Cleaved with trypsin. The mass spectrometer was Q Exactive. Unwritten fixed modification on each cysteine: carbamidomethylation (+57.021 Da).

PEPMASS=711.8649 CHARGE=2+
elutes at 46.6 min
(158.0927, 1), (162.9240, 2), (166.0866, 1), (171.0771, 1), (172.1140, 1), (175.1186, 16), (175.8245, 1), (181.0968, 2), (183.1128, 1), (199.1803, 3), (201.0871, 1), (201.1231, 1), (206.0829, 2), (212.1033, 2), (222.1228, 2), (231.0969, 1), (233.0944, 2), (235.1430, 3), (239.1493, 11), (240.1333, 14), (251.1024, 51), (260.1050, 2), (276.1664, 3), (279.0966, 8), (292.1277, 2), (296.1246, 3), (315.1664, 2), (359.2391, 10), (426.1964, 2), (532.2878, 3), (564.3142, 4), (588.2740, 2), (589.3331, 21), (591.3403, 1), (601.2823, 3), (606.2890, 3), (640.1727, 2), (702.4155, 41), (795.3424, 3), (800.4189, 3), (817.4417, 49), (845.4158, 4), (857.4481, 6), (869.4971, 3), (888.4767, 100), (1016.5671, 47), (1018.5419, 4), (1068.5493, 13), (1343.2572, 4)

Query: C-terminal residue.
R, that is, arginine.

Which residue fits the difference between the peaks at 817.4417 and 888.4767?
The spacing of 71.0350 matches alanine (A), whose residue mass is 71.0371.

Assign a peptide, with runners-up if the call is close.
{"DYQKADITEALR": "99%"}

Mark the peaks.
175.1186	y1
359.2391	y3
589.3331	y5
702.4155	y6
817.4417	y7
888.4767	y8
1016.5671	y9
279.0966	b2
606.2890	b5
158.0927	y1-NH3
800.4189	y7-NH3
564.3142	y10-NH3++
588.2740	b5-H2O
251.1024	a2
201.0871	int. EA
231.0969	int. TE
292.1277	int. YQ
315.1664	int. KAD